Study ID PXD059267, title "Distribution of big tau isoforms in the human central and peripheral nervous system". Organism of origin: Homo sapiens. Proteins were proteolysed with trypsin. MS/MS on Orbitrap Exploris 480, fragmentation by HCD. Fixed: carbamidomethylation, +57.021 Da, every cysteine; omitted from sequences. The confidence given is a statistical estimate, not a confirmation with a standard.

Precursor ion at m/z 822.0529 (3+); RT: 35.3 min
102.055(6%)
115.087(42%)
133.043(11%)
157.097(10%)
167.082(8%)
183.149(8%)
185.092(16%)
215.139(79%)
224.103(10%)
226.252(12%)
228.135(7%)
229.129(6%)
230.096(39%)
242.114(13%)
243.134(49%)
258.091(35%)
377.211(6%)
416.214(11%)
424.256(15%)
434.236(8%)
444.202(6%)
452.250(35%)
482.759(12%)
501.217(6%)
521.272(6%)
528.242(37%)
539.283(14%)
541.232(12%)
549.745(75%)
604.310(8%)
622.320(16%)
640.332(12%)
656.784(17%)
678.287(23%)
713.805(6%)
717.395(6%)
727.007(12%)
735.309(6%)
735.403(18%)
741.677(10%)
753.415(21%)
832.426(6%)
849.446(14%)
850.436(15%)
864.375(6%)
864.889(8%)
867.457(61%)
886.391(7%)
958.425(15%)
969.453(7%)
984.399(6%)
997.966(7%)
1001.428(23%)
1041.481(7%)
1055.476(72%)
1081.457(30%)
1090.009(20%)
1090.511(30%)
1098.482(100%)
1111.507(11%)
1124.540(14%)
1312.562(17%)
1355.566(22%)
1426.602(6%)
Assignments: none
Possible sequences: unassigned
Precursor neutral mass: 2463.137 Da